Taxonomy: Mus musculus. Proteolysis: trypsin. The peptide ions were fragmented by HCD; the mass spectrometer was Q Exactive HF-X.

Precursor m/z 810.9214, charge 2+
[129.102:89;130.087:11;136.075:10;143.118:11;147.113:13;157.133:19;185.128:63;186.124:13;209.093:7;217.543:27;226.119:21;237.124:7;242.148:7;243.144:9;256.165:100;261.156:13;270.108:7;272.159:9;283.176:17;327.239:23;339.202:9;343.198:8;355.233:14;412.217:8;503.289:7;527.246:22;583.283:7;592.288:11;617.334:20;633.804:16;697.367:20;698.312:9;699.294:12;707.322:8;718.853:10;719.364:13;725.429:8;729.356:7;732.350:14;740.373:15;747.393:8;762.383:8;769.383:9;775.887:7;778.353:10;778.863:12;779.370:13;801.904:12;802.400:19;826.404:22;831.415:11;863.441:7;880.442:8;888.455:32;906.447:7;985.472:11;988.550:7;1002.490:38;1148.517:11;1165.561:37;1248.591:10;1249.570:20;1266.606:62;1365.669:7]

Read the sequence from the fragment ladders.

The precursor appears at m/z 810.9214 with charge 2+; its neutral mass is 1619.828 Da.

y series | from C-terminus | start H2O + H+ (19.018):
y1 147.113: +128.095 = K
y2 261.156: +114.043 = N
y4 503.289: +242.133 = maybe E + L/I, or K + N; order not shown
y5 617.334: +114.045 = N
y6 732.350: +115.016 = D
y 888.455: +156.105 = maybe R, or G + V; order not shown
y 1002.490: +114.035 = N
y 1165.561: +163.071 = Y
y 1266.606: +101.045 = T
y 1365.669: +99.063 = V
From the last y ion up to MH+: 255.17 = maybe R + V; order not shown

The b ions, taken from the N-terminus, build up from a proton (1.007):
b2 185.128: +184.121 = maybe A + L/I; order not shown
b3 256.165: +71.037 = A
b4 355.233: +99.068 = V

Reading, N- to C-terminus: <gap 184.121>AVTYN<gap 156.105>DN<gap 242.133>NK (unresolved stretches are given as masses).

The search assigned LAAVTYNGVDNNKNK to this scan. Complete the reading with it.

184.121 = LA (calculated 184.121)
156.105 = GV (calculated 156.090)
242.133 = NK (calculated 242.138)
Calculated mass 1619.827 Da; observed 1619.828 Da.

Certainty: very strong
Ion assignments:
| m/z | ion |
|---|---|
| 129.102 | y1-H2O+ |
| 130.087 | y1-NH3+ |
| 136.075 | immonium Y |
| 147.113 | y1+ |
| 157.133 | a2+ |
| 185.128 | b2+ |
| 242.148 | AAV internal |
| 243.144 | y2-H2O+ |
| 256.165 | b3+ |
| 261.156 | y2+ |
| 272.159 | AVT internal |
| 327.239 | a4+ |
| 343.198 | AAVT internal |
| 355.233 | b4+ |
| 503.289 | y4+ |
| 583.283 | y10++ |
| 617.334 | y5+ |
| 633.804 | y11++ |
| 718.853 | y13++ |
| 729.356 | b14-NH3++ |
| 732.350 | y6+ |
| 801.904 | p-H2O++ |
| 802.400 | p-NH3++ |
| 888.455 | y8+ |
| 985.472 | y9-NH3+ |
| 1002.490 | y9+ |
| 1148.517 | y10-NH3+ |
| 1165.561 | y10+ |
| 1248.591 | y11-H2O+ |
| 1249.570 | y11-NH3+ |
| 1266.606 | y11+ |
| 1365.669 | y12+ |